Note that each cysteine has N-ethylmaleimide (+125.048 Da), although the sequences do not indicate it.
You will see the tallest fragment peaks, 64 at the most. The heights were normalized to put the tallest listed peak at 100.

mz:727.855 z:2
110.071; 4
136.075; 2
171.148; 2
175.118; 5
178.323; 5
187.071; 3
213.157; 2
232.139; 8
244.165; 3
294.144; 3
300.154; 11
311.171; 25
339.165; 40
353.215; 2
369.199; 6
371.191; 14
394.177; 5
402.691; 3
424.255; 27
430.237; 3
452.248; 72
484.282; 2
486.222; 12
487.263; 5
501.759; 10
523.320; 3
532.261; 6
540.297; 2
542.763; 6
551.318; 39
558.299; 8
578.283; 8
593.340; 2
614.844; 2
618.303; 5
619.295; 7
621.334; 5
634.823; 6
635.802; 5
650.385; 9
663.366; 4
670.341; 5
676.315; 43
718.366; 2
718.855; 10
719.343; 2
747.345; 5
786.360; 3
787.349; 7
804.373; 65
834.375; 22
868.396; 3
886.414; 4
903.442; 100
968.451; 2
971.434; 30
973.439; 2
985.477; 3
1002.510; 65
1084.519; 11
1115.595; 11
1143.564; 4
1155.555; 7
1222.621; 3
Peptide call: DALALHSEMGPSAR
Confidence: 0.99
Modified residues: none | Chemical formula: C60H99N19O21S | Monoisotopic mass: 1453.6984 Da | Intensity explained: 23% | Order not fixed by the main ion series: P11-A13
Ion assignments:
110.071; 4 = immonium H
136.075; 2 = ?
171.148; 2 = ?
175.118; 5 = y1
178.323; 5 = ?
187.071; 3 = b2
213.157; 2 = ?
232.139; 8 = ?
244.165; 3 = ?
294.144; 3 = ?
300.154; 11 = b3
311.171; 25 = ?
339.165; 40 = ?
353.215; 2 = ?
369.199; 6 = ?
371.191; 14 = b4
394.177; 5 = ?
402.691; 3 = ?
424.255; 27 = ?
430.237; 3 = y4
452.248; 72 = ?
484.282; 2 = ?
486.222; 12 = y9(2+)
487.263; 5 = y5
501.759; 10 = ?
523.320; 3 = ?
532.261; 6 = ?
540.297; 2 = ?
542.763; 6 = y10(2+)
551.318; 39 = ?
558.299; 8 = ?
578.283; 8 = y11(2+)
593.340; 2 = a6
614.844; 2 = ?
618.303; 5 = y6
619.295; 7 = ?
621.334; 5 = b6
634.823; 6 = y12(2+)
635.802; 5 = ?
650.385; 9 = ?
663.366; 4 = ?
670.341; 5 = y13(2+)
676.315; 43 = ?
718.366; 2 = ?
718.855; 10 = precursor-H2O(2+)
719.343; 2 = precursor-NH3(2+)
747.345; 5 = y7
786.360; 3 = ?
787.349; 7 = ?
804.373; 65 = ?
834.375; 22 = y8
868.396; 3 = ?
886.414; 4 = ?
903.442; 100 = ?
968.451; 2 = b9
971.434; 30 = y9
973.439; 2 = ?
985.477; 3 = ?
1002.510; 65 = ?
1084.519; 11 = y10
1115.595; 11 = ?
1143.564; 4 = ?
1155.555; 7 = y11
1222.621; 3 = ?

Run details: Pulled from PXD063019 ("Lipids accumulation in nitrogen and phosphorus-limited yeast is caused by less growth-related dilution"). Organisms in this study: Yarrowia lipolytica and Rhodotorula toruloides. Conditions of this sample: strain: IFO0880; material: cells; method: label-free data-dependent acquisition, Orbitrap Fusion Lumos. The digestion used trypsin. Fragmentation used: HCD.